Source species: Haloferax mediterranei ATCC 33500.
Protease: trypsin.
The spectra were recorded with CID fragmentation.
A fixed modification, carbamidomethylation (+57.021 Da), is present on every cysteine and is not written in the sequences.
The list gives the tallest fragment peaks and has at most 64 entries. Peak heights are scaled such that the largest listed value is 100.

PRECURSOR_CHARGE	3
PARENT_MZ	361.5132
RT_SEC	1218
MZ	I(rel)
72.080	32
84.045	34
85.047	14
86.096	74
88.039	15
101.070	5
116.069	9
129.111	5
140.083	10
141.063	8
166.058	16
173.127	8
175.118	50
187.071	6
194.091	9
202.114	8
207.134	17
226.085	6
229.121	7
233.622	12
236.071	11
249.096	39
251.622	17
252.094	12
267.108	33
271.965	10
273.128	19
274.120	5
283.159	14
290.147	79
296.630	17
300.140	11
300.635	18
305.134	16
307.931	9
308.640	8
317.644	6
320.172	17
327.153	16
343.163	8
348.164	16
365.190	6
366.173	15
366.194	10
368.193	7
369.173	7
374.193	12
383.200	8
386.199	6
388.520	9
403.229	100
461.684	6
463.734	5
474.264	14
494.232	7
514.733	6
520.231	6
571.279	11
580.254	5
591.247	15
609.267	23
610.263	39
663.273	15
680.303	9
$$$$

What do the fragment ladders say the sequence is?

The 3+ precursor ion, m/z 361.5132, has neutral mass 1081.518 Da.

Series: y; read from: C-terminus; start: water plus a proton (19.018):
y1 175.118: +156.100 = R
y2 290.147: +115.029 = D
y3 403.229: +113.082 = L/I
y4 474.264: +71.035 = A
Delta mass, final y ion to intact peptide (MH+): 608.26 = a gap (residues unknown)

b series from the N-terminal end, starting value H+ (1.007):
b2 267.108: +266.101 = a gap consistent with E + H
b3 366.173: +99.065 = V
b4 494.232: +128.059 = Q
b5 609.267: +115.035 = D
b6 680.303: +71.036 = A
Last b ion to MH+ minus water: 384.21 = a gap (residues unknown)

That gives <gap 266.101>VQDALDR; these steps do not settle the rest. Read L as L or I.

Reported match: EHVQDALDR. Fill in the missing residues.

EH weighs 266.102, for the gap of 266.101.
Peptide mass: 1081.515 Da (calculated).

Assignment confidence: 99%
Fragment assignments: 72.080 V immonium | 84.045 E-18 immonium | 86.096 L/I immonium | 88.039 D immonium | 101.070 Q immonium | 175.118 y1 | 187.071 int. DA | 229.121 y4-17(2+) | 249.096 b2-18 | 267.108 b2 | 290.147 y2 | 305.134 b5(2+) | 348.164 b3-18 | 365.190 int. HVQ | 366.173 b3 | 386.199 y3-17 | 403.229 y3 | 474.264 y4 | 494.232 b4 | 571.279 y5-18 | 591.247 b5-18 | 609.267 b5 | 663.273 b6-17 | 680.303 b6